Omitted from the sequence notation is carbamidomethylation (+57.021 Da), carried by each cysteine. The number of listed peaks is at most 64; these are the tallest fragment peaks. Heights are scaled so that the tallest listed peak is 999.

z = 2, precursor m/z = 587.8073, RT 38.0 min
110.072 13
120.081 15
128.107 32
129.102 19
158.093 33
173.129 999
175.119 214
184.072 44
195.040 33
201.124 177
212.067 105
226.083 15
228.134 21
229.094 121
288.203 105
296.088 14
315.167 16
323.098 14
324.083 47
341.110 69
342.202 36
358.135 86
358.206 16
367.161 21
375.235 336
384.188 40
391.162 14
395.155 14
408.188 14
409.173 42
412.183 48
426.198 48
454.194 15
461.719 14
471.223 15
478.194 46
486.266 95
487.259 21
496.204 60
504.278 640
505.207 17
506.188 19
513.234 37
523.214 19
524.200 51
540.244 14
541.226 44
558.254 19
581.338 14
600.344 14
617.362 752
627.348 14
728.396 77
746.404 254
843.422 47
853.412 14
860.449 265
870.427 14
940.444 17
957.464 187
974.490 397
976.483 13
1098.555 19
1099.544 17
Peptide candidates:
1) SLNNQ[Deamidated]IESIR	very strong
Modified residues: deamidation on Q5
Formula: C48H83N15O19
Error: +0.9 ppm
Explained intensity: 82%
Cleavages seen: 8 of 9
Species: Homo sapiens
Measured neutral mass: 1173.600 Da
Residues the ladder does not order: S1-L2
Peak assignments:
158.093 y1-NH3
173.129 a2
175.119 y1
201.124 b2
228.134 int. LN
229.094 int. NN
288.203 y2
315.167 b3
358.135 int. NNQ[Deamidated]
358.206 y3-NH3
375.235 y3
412.183 b4-NH3
471.223 int. LNNQ[Deamidated]
486.266 y4-H2O
504.278 y4
540.244 b5-H2O
541.226 b5-NH3
558.254 b5
617.362 y5
728.396 y6-H2O
746.404 y6
843.422 y7-NH3
860.449 y7
957.464 y8-NH3
974.490 y8

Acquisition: Origin (species): Homo sapiens. Protein digestion was performed with trypsin. Fragmentation | HCD.